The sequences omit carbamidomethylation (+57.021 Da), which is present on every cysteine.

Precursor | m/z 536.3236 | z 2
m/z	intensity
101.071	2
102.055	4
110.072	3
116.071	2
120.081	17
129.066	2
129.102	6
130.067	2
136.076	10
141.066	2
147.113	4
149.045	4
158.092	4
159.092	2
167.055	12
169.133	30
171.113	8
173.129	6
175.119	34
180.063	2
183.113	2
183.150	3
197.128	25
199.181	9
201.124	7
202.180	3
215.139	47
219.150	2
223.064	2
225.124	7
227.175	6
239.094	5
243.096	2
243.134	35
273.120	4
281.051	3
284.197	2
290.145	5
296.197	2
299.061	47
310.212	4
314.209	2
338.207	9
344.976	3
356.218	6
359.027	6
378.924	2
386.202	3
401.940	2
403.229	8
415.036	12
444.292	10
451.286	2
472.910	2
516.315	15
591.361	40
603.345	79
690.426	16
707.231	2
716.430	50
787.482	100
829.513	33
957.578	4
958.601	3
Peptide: ELLLSLLDR
ID confidence: very high, 99%
Could also be: none in contention
Molecular formula: C48H86N12O15
Calculated monoisotopic mass: 1070.6336 Da
Bond coverage: 7 of 8
Taxon: Danio rerio
Stretches of unproven order: E1-L2
Fragment ions:
102.055 → a1
158.092 → y1-NH3
173.129 → int LS-CO
175.119 → y1
183.113 → int LS-H2O
199.181 → int LL-CO
201.124 → int LS
215.139 → a2
225.124 → b2-H2O
227.175 → int LL
243.134 → b2
273.120 → y2-NH3
290.145 → y2
296.197 → int LLS-H2O
314.209 → int LLS
338.207 → b3-H2O
356.218 → b3
386.202 → y3-NH3
403.229 → y3
451.286 → b4-H2O
516.315 → y4
603.345 → y5
716.430 → y6
829.513 → y7

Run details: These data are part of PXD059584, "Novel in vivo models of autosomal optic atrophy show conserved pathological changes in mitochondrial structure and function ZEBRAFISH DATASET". Sample from Danio rerio. Sample conditions: material: larval heads. Digestion enzyme: trypsin. Run on Q Exactive. Processing: isotope clusters collapsed and converted to charge 1; other peaks left as measured.